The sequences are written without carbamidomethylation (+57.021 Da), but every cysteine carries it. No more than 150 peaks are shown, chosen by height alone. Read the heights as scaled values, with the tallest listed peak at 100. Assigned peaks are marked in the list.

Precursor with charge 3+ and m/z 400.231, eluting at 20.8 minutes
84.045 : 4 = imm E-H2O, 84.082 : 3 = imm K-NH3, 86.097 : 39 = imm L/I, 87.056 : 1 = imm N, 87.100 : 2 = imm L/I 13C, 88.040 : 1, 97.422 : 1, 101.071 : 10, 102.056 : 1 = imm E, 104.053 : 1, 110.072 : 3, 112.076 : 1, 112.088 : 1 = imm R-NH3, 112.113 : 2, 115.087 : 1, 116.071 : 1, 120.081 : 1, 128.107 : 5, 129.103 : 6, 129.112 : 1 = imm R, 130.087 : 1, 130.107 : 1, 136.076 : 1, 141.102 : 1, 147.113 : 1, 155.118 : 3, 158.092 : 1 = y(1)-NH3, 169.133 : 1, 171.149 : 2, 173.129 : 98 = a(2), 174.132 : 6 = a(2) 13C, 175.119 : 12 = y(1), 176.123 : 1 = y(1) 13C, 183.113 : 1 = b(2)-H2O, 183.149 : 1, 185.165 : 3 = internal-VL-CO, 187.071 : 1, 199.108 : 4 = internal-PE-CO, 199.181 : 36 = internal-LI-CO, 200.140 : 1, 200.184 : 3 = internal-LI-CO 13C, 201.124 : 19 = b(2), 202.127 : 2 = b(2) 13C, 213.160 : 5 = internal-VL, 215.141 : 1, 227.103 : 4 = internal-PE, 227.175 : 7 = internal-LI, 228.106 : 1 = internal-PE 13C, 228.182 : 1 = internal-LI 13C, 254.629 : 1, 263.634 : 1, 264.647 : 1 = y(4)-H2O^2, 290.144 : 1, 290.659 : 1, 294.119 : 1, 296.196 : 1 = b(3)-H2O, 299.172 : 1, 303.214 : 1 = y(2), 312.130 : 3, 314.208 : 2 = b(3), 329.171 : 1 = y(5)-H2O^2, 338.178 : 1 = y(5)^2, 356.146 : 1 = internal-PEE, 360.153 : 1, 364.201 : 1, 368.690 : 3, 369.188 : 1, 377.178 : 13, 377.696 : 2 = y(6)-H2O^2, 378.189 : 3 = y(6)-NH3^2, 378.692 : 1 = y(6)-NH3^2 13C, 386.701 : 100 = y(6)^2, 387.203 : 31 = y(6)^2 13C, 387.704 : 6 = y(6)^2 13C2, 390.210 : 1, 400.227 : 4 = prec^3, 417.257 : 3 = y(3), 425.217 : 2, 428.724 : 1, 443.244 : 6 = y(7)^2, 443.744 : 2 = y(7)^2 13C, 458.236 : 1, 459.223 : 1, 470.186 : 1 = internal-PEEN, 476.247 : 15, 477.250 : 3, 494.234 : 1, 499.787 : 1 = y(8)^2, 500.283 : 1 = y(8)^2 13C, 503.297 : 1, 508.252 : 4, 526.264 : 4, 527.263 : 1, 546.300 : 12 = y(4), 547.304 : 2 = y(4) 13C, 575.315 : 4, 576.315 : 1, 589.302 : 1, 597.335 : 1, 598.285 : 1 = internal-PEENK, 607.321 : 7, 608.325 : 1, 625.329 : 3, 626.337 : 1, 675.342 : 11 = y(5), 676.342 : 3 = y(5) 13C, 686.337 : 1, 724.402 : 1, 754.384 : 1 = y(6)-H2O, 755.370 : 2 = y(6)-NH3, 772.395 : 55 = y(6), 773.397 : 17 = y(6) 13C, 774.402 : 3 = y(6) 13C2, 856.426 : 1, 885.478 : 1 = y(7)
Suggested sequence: TVLIPEENKR (0.99)
Modifications: none
Chemical formula: C52H91N15O17
Share of listed intensity explained: 82%
Cleavages seen: 8 of 9
Species: Photorhabdus laumondii
Neutral mass: 1197.671 Da
Residues whose order the peaks leave open: T1-V2
Probably mixed in: SSHITVVVSDR/3 at m/z 400.55, with y(2) 290.144, b(3) 312.130, y(3) 377.178, b(4) 425.217, y(4) 476.247, b(5) 526.264, y(5) 575.315, b(6) 625.329, b(7) 724.402

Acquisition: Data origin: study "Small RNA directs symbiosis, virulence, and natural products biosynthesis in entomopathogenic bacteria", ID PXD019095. The sample derives from Photorhabdus laumondii. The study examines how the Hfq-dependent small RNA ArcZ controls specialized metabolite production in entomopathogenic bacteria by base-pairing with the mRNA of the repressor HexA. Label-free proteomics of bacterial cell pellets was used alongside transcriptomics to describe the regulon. Protein cleavage by trypsin. Data were collected on Q Exactive.